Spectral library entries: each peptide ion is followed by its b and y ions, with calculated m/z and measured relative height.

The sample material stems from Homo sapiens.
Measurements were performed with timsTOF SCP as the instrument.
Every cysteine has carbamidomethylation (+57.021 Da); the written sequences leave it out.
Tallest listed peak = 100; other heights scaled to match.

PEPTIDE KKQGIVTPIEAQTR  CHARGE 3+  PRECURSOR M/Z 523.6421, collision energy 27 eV
276.167 41.6 [y2+]
327.719 30.5 [b6++]
359.198 24.7 [y6++]
378.242 31.6 [b7++]
385.256 37.4 [b3+]
404.225 38.4 [y3+]
407.725 33.7 [y7++]
426.769 55.8 [b8++]
458.248 52.6 [y8++]
475.262 100.0 [y4+]
483.311 4.7 [b9++]
547.832 26.3 [b10++]
555.361 45.3 [b5+]
583.351 11.6 [b11++]
604.305 91.6 [y5+]
654.430 63.7 [b6+]
717.389 55.8 [y6+]
755.477 23.2 [b7+]
814.442 33.2 [y7+]
915.489 16.3 [y8+]
965.614 41.1 [b9+]
1014.558 4.7 [y9+]

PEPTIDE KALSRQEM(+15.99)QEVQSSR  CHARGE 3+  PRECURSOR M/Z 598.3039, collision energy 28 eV
262.151 26.0 [y2+]
313.223 38.6 [b3+]
349.183 21.5 [y3+]
353.180 49.4 [y6++]
477.242 8.2 [y4+]
544.779 31.0 [b9++]
576.310 62.6 [y5+]
609.301 44.9 [b10++]
658.835 57.6 [b11++]
684.415 15.8 [b6+]
697.328 57.6 [y11++]
705.353 25.3 [y6+]
740.844 34.2 [y12++]
766.380 26.6 [b13++]
797.386 100.0 [y13++]
813.458 21.5 [b7+]
832.905 65.8 [y14++]
833.411 65.8 [y7+]
980.447 28.5 [y8+]

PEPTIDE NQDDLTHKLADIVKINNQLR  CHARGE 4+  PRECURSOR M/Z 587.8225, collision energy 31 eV
243.109 66.1 [b2+]
288.203 39.8 [y2+]
379.219 68.7 [y6++]
416.262 68.7 [y3+]
443.267 73.7 [y7++]
492.801 50.8 [y8++]
530.305 8.5 [y4+]
549.343 59.3 [y9++]
586.247 27.1 [b5+]
606.857 41.5 [y10++]
642.375 100.0 [y11++]
644.347 24.6 [y5+]
687.294 33.9 [b6+]
698.917 54.2 [y12++]
757.432 56.8 [y6+]
762.965 39.0 [y13++]
831.494 58.5 [y14++]
885.526 34.7 [y7+]
984.595 22.0 [y8+]
1136.569 22.0 [b10+]

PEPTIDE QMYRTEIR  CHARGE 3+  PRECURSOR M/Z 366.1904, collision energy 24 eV
288.203 35.2 [y2+]
337.701 96.4 [y5++]
417.246 27.5 [y3+]
419.233 100.0 [y6++]
484.753 41.5 [y7++]
518.293 53.9 [y4+]

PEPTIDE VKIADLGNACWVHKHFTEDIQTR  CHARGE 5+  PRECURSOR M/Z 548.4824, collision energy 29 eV
404.225 72.9 [y3+]
412.292 97.9 [b4+]
517.309 45.8 [y4+]
527.319 87.5 [b5+]
573.781 69.8 [y9++]
632.336 44.8 [y5+]
697.424 54.2 [b7+]
706.357 100.0 [y11++]
755.892 51.0 [y12++]
761.379 29.2 [y6+]
811.467 83.3 [b8+]
862.427 40.6 [y7+]
1111.544 19.8 [b19++]

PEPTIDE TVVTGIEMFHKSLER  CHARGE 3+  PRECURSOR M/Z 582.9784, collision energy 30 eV
201.123 58.7 [b2+]
300.192 60.4 [b3+]
304.162 38.8 [y2+]
385.219 66.1 [y6++]
401.239 57.0 [b4+]
417.246 40.5 [y3+]
458.754 100.0 [y7++]
504.278 35.5 [y4+]
524.274 87.6 [y8++]
571.345 28.9 [b6+]
588.795 55.4 [y9++]
632.373 29.8 [y5+]
645.337 93.4 [y10++]
665.845 47.1 [b12++]
673.848 58.7 [y11++]
724.372 66.1 [y12++]
769.432 33.1 [y6+]
773.906 54.5 [y13++]
916.500 18.2 [y7+]
1047.540 52.9 [y8+]
1176.583 36.4 [y9+]